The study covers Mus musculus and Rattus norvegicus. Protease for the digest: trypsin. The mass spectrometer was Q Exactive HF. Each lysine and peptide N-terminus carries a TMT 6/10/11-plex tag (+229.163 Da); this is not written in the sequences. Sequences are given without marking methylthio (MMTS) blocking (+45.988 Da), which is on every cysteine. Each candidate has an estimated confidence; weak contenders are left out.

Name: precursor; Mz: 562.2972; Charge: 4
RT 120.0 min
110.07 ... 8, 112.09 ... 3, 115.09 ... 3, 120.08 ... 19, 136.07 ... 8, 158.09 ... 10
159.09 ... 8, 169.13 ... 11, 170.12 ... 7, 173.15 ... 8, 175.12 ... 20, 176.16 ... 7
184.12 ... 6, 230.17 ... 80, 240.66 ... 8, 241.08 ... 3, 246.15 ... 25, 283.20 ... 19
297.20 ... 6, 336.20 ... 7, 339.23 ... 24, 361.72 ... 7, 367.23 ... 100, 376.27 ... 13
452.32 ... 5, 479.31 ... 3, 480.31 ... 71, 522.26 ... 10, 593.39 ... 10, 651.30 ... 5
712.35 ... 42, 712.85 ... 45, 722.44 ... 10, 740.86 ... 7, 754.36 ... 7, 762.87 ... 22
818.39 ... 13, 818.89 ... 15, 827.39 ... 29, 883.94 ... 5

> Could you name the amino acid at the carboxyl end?
It is arginine (R).

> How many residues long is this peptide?
The peptide is 16 residues long.

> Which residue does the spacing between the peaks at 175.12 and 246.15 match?
The peaks are 71.03 apart, matching alanine (A) with residue mass 71.04.

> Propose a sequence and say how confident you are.
HLIETPVRYQEEFEAR
Estimated confidence: secure

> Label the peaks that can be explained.
- 110.07: H immonium
- 112.09: R-NH3 immonium
- 120.08: F immonium
- 136.07: Y immonium
- 158.09: y1-NH3
- 175.12: y1
- 184.12: b1 2+
- 230.17: whole tag
- 240.66: b2 2+
- 246.15: y2
- 297.20: b3 2+
- 339.23: a1
- 361.72: b4 2+
- 367.23: b1
- 452.32: a2
- 480.31: b2
- 522.26: y4
- 593.39: b3
- 651.30: y5
- 712.35: y11 2+
- 712.85: y11 2+ iso1
- 722.44: b4
- 754.36: y12-NH3 2+
- 762.87: y12 2+
- 818.39: y13-H2O 2+
- 818.89: y13-H2O 2+ iso1
- 827.39: y13 2+
- 883.94: y14 2+